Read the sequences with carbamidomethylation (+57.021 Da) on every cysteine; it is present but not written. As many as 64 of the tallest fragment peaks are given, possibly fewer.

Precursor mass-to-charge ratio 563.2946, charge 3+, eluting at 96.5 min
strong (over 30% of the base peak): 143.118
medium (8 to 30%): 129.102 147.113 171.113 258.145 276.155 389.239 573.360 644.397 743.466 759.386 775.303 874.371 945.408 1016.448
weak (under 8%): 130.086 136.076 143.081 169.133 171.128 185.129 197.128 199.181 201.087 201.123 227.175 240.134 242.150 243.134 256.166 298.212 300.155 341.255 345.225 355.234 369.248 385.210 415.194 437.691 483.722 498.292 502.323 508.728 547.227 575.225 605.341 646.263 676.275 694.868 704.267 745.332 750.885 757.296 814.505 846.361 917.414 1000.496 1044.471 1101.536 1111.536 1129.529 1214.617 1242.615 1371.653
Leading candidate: AVEERCEAVAALLEK
How sure: 99%
Chemical formula: C71H122N20O25S
Mass error: +0.5 ppm
Matched intensity: 81%
Bonds covered: 11 of 14
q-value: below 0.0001
Source protein: Uncharacterized protein (LtaPh_2822600, A0A640KM97)
Position in protein: 129-143
Protein's organism: Leishmania tarentolae
Precursor neutral mass: 1686.862 Da
Ion assignments: 129.102 (y1-18), 130.086 (y1-17), 143.081 (internal-AA), 143.118 (a2), 147.113 (y1), 171.113 (b2), 185.129 (internal-AL), 199.181 (internal-LL-28), 201.087 (internal-EA), 227.175 (internal-LL), 242.150 (internal-AVA), 243.134 (internal-LE), 256.166 (internal-AAL), 258.145 (y2-18), 276.155 (y2), 298.212 (internal-ALL), 300.155 (b3), 355.234 (internal-VAAL), 369.248 (internal-AALL), 389.239 (y3), 415.194 (internal-EER), 437.691 (b7^2), 502.323 (y4), 573.360 (y5), 575.225 (internal-EERC), 644.397 (y6), 694.868 (y12^2), 743.466 (y7), 745.332 (b6), 759.386 (y13^2), 814.505 (y8), 874.371 (b7), 917.414 (a8), 945.408 (b8), 1044.471 (b9)

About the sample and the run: The study covers Leishmania tarentolae and Trypanosoma cruzi cruzi. Cleaved with trypsin. Instrument: Q Exactive, HCD.